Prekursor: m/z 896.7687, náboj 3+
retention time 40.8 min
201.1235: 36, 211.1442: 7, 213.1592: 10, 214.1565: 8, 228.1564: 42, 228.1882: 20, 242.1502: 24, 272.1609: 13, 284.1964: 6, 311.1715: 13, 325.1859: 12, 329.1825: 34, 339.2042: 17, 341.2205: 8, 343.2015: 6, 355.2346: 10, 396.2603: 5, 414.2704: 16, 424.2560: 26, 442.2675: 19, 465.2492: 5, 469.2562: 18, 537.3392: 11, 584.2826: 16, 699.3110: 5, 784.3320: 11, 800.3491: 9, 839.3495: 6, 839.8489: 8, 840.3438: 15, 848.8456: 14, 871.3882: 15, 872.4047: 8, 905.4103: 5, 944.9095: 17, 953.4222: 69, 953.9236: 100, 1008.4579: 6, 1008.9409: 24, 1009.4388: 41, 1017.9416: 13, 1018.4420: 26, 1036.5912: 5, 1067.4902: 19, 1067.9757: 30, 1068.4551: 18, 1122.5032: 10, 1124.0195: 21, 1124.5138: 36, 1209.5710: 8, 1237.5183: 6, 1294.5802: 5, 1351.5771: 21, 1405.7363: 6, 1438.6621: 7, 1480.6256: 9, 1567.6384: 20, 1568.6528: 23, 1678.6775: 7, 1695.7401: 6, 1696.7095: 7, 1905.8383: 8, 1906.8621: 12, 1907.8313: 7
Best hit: TVAGIIVEPIQSEGGDNHATDDFFR, probability 0.99
Molecular formula: C117H178N32O41; Matched intensity: 79%; Bond coverage: 18 of 24; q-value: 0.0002; Species: Equus caballus; Observed mass: 2687.284 Da
Peak identities: y3+ 469.2562 | y4+ 584.2826 | y5+ 699.3110 | y6+ 800.3491 | y7+ 871.3882 | y8+ 1008.4579 | y9+ 1122.5032 | y10+ 1237.5183 | y12+ 1351.5771 | y13+ 1480.6256 | y14+ 1567.6384 | y14++ 784.3320 | y17+ 1905.8383 | y17++ 953.4222 | y18++ 1017.9416 | y19++ 1067.4902 | y20++ 1124.0195 | b2+ 201.1235 | b3+ 272.1609 | b4+ 329.1825 | b5+ 442.2675 | y15-NH3+ 1678.6775 | y15-H2O++ 839.3495 | y15-NH3++ 839.8489 | y17-NH3++ 944.9095 | y18-H2O++ 1008.9409 | y18-NH3++ 1009.4388 | b4-H2O+ 311.1715 | b5-H2O+ 424.2560 | b6-H2O+ 537.3392 | a5+ 414.2704 | int(PI) 211.1442 | int(IV) 213.1592 | int(IQ-CO) 214.1565 | int(IQ) 242.1502 | int(GII) 284.1964 | int(PIQ) 339.2042 | int(VAGI) 341.2205 | int(AGII) 355.2346 | y15-NH3++ 13C 840.3438 | y17++ 13C 953.9236 | y18++ 13C 1018.4420 | y20++ 13C 1124.5138 | y14+ 13C 1568.6528

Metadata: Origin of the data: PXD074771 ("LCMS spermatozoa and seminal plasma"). Origin (species): Equus caballus. Proteins were cut into peptides with trypsin. Fragment spectra were generated by HCD and measured on Q Exactive HF.